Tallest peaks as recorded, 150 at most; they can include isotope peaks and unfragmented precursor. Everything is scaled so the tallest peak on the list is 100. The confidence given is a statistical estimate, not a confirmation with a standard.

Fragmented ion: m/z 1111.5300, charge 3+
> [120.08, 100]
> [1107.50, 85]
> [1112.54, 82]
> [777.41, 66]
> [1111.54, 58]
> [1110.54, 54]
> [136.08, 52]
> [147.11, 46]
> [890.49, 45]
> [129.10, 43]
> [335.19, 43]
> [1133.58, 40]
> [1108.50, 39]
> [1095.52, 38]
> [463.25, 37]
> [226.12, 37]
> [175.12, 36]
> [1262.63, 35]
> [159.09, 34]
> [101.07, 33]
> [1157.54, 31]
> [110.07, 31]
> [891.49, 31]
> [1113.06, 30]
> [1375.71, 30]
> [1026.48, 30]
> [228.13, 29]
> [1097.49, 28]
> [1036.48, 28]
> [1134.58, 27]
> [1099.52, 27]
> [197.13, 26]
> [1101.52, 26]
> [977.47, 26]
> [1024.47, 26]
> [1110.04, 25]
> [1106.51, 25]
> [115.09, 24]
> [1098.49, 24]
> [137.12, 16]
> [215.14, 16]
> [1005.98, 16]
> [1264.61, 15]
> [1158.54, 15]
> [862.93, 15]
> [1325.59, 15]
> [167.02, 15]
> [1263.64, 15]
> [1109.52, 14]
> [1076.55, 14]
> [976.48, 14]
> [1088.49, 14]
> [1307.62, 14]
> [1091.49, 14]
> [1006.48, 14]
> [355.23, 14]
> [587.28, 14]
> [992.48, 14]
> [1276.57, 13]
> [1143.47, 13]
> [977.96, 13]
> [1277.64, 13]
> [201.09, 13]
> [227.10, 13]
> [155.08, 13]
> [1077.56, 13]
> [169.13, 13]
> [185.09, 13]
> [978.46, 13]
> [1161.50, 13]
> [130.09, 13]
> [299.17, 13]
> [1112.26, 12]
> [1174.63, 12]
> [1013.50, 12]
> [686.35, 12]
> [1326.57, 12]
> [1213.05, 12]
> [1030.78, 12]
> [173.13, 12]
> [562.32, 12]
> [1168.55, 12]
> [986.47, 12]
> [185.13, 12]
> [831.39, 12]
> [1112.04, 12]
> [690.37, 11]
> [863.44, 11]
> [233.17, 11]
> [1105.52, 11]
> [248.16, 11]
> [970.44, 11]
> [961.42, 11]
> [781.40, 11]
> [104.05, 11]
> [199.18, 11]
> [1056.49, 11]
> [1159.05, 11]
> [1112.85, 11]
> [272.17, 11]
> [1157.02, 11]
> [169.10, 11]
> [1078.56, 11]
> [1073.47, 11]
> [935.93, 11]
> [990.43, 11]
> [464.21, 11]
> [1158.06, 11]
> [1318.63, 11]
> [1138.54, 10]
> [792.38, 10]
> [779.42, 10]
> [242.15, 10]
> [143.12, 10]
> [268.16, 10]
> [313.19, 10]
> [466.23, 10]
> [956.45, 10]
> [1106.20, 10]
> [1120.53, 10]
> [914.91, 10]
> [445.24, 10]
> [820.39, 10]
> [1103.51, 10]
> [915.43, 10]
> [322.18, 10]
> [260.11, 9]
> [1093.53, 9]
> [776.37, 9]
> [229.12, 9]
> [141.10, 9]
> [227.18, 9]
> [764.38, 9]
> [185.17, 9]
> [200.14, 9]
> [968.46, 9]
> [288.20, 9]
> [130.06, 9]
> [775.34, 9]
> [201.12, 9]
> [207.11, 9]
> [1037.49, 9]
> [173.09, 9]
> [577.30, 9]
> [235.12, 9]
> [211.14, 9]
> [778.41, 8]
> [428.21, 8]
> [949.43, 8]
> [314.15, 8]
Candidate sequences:
1. EASHAGSWYTASGPQLNAQ(+0.98)LEGWLSQVQSTK, probability 0.45
2. EASHAGSWYTASGPQLNAQLEGWLSQVQSTK as its M+1 isotope, probability 0.20
3. EASHAGSWYTASGPQLN(+0.98)AQLEGWLSQVQSTK, probability 0.20
4. EASHAGSWYTASGPQ(+0.98)LNAQLEGWLSQVQSTK, probability 0.10
Protein: Protein MEMO1 (MEMO1, Q9Y316); Position in protein: 9-39; Neutral mass: 3331.568 Da
Identified fragments (top candidate):
m/z 147.11: y1
m/z 248.16: y2
m/z 335.19: y3
m/z 463.25: y4
m/z 562.32: y5
m/z 690.37: y6
m/z 777.41: y7
m/z 890.49: y8
m/z 1076.55: y9
m/z 1133.58: y10
m/z 1262.63: y11
m/z 1375.71: y12
m/z 201.09: b2
m/z 1161.50: b11
m/z 914.91: b18²⁺
m/z 129.10: y1-H2O
m/z 130.09: y1-NH3
m/z 159.09: y3-H2O²⁺
m/z 445.24: y4-H2O
m/z 1143.47: b11-H2O
m/z 970.44: b19-H2O²⁺
m/z 1091.49: b21-H2O²⁺
m/z 1213.05: b23-H2O²⁺
m/z 173.09: a2
m/z 1105.52: parent-H2O³⁺
m/z 299.17: int. LNA
m/z 428.21: int. LNAQ(+0.98)
m/z 101.07: imm Q
m/z 110.07: imm H
m/z 136.08: imm Y
m/z 778.41: y7 iso1
m/z 891.49: y8 iso1
m/z 1134.58: y10 iso1
m/z 1263.64: y11 iso1

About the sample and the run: Sample source (organism): Homo sapiens. Conditions of this sample: material: prostate tissue, formalin-fixed paraffin-embedded; method: Super-SILAC spike-in standard, SAX fractionation, Q Exactive; extract: whole cell protein extract, FASP digest. Digested with trypsin. Fragmentation method: HCD.